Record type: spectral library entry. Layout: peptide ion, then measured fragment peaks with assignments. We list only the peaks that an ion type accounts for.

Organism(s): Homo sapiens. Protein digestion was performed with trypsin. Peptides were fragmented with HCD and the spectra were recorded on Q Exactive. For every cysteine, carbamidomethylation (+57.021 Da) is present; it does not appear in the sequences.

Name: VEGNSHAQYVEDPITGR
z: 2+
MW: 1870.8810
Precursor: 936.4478
m/z (Th) | norm. int. | ion
---: | ---: | ---:
136.08 | 0.025 | immonium Y
158.09 | 0.024 | y1-NH3
175.12 | 0.169 | y1
183.15 | 0.098 | int. PI-CO
201.12 | 0.044 | a2
209.10 | 0.024 | int. HA
211.14 | 0.053 | int. PI
229.12 | 0.046 | b2
232.14 | 0.042 | y2
316.16 | 0.041 | y3-NH3
333.19 | 0.060 | y3
455.21 | 0.079 | int. EDPI
543.32 | 1.000 | y5
596.27 | 0.067 | a6
624.27 | 0.084 | b6
658.35 | 0.053 | y6
667.31 | 0.068 | a7
695.31 | 0.108 | b7
787.39 | 0.065 | y7
822.39 | 0.044 | y15 2+
823.37 | 0.104 | b8
886.46 | 0.084 | y8
986.43 | 0.050 | b9
1049.53 | 0.136 | y9
1085.50 | 0.053 | b10
1160.56 | 0.057 | y10-NH3
1177.58 | 0.141 | y10
1248.62 | 0.198 | y11
1329.57 | 0.094 | b12
1385.67 | 0.040 | y12
Estimated confidence: near certain, 99%

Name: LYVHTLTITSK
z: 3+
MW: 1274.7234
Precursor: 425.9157
m/z (Th) | norm. int. | ion
---: | ---: | ---:
110.07 | 1.000 | immonium H
129.10 | 0.814 | y1-H2O
130.09 | 0.301 | y1-NH3
136.08 | 0.826 | immonium Y
147.11 | 0.544 | y1
159.09 | 0.084 | y3-H2O 2+
234.14 | 0.177 | y2
249.16 | 0.170 | a2
335.19 | 0.133 | y3
441.76 | 0.126 | y8-H2O 2+
450.76 | 0.073 | y8 2+
763.45 | 0.094 | y7
Estimated confidence: near certain, 99%

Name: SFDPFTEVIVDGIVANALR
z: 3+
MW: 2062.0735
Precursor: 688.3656
m/z (Th) | norm. int. | ion
---: | ---: | ---:
175.12 | 0.396 | y1
185.16 | 0.209 | int. VI-CO
186.09 | 0.075 | int. AN
187.11 | 0.094 | int. VD-CO
201.12 | 0.080 | int. EV-CO
207.11 | 0.853 | a2
213.16 | 0.085 | int. VI
215.10 | 0.061 | int. VD
217.13 | 0.055 | int. PF-CO
229.12 | 0.065 | int. EV
231.10 | 0.050 | int. TE
235.11 | 0.252 | b2
245.13 | 0.112 | int. PF
249.12 | 0.125 | int. FT
257.12 | 0.077 | int. ANA
299.17 | 0.072 | int. NAL
330.17 | 0.055 | int. TEV
342.20 | 0.223 | int. EVI
346.18 | 0.084 | int. PFT
350.14 | 0.118 | b3
473.28 | 0.378 | y4
475.22 | 0.198 | int. PFTE
544.32 | 0.681 | y5
574.29 | 0.255 | int. PFTEV
643.39 | 1.000 | y6
813.49 | 0.491 | y8
824.34 | 0.201 | b7
923.41 | 0.244 | b8
928.52 | 0.547 | y9
1027.59 | 0.279 | y10
Estimated confidence: near certain, 99%

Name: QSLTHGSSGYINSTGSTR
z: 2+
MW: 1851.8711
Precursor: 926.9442
m/z (Th) | norm. int. | ion
---: | ---: | ---:
175.12 | 0.188 | y1
195.09 | 0.120 | int. HG
198.09 | 0.115 | b2-H2O
211.12 | 0.060 | int. TH-CO
216.10 | 0.108 | b2
239.11 | 0.105 | int. TH
276.17 | 0.035 | y2
311.17 | 0.108 | b3-H2O
329.18 | 0.069 | b3
412.22 | 0.061 | b4-H2O
413.20 | 0.069 | b4-NH3
420.22 | 0.085 | y4
549.27 | 0.053 | b5-H2O
550.26 | 0.116 | b5-NH3
606.30 | 0.043 | b6-H2O
607.28 | 0.070 | b6-NH3
608.30 | 0.094 | y6
694.31 | 0.074 | b7-NH3
703.33 | 0.068 | y14-H2O 2+
705.32 | 0.040 | y7-NH3
712.33 | 0.354 | y14 2+
722.34 | 0.189 | y7
762.85 | 0.080 | y15 2+
835.43 | 0.125 | y8
917.94 | 0.261 | p-H2O 2+
918.43 | 0.486 | p-NH3 2+
998.48 | 0.073 | y9
1001.43 | 0.045 | b10-NH3
1055.51 | 0.179 | y10
1142.54 | 0.210 | y11
1211.57 | 0.038 | y12-H2O
1229.57 | 0.315 | y12
1268.58 | 0.069 | y13-H2O
1269.57 | 0.071 | y13-NH3
1286.60 | 1.000 | y13
1406.63 | 0.042 | y14-NH3
1423.65 | 0.342 | y14
1524.70 | 0.142 | y15
Estimated confidence: near certain, 99%

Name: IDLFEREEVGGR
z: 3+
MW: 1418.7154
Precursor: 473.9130
m/z (Th) | norm. int. | ion
---: | ---: | ---:
102.06 | 0.070 | immonium E
112.09 | 0.118 | immonium R-NH3
120.08 | 0.613 | immonium F
158.09 | 0.175 | y1-NH3
175.12 | 0.366 | y1
201.12 | 0.573 | a2
229.12 | 0.355 | b2
272.14 | 0.107 | y3-NH3
289.16 | 0.182 | y3
388.23 | 0.192 | y4
401.71 | 0.184 | y7 2+
466.23 | 0.160 | y8 2+
517.27 | 0.081 | y5
539.77 | 0.484 | y9 2+
587.79 | 0.066 | y10-NH3 2+
588.30 | 0.069 | y10-NH3 2+ 13C
596.31 | 1.000 | y10 2+
645.31 | 0.095 | y11-NH3 2+
646.31 | 0.130 | y6
653.82 | 0.863 | y11 2+
914.43 | 0.112 | y8-NH3
1061.49 | 0.066 | y9-NH3
Estimated confidence: near certain, 99%